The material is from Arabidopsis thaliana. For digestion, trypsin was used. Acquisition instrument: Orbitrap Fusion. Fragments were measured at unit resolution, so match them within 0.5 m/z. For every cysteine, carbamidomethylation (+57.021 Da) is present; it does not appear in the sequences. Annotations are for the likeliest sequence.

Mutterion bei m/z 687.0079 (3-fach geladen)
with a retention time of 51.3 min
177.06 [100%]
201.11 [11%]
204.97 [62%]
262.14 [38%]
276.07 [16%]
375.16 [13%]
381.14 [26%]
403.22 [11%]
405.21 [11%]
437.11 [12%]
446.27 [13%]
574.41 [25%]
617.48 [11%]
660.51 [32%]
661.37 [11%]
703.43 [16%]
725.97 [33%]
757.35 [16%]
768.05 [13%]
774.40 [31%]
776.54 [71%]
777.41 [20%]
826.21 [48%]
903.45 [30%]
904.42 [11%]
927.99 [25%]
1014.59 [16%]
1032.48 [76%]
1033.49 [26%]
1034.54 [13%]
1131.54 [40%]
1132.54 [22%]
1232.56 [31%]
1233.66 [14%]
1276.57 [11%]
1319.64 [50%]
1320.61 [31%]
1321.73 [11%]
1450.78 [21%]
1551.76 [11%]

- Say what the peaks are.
  177.06 = a2, 204.97 = b2, 262.14 = b3, 276.07 = y2, 375.16 = y3, 381.14 = a4, 446.27 = y4, 574.41 = y5, 660.51 = y12^2+, 703.43 = y6, 725.97 = y13^2+, 757.35 = y7-17, 774.40 = y7, 776.54 = y14^2+, 826.21 = y15^2+, 903.45 = y8, 904.42 = y8 M+1, 927.99 = y17^2+, 1032.48 = y9, 1033.49 = y9 M+1, 1131.54 = y10, 1132.54 = y10 M+1, 1232.56 = y11, 1233.66 = y11 M+1, 1319.64 = y12, 1320.61 = y12 M+1, 1450.78 = y13, 1551.76 = y14

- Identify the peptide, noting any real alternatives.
  GFGFVTMSTVEEAEKAVEK
Probability correct: 0.99

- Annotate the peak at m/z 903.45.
  At m/z 903.45: y8, corresponding to the last 8 residues (EAEKAVEK), charge 1+.

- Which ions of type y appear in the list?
  y2, y3, y4, y5, y6, y7, y8, y9, y10, y11, y12, y13, y14, y15 and y17.

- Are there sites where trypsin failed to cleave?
  It contains 1, located after K15.

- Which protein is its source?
  RNA-binding protein CP31B, chloroplastic (CP31B, Q9FGS0), residues 155 to 173 (other genes whose proteins hold it: 2).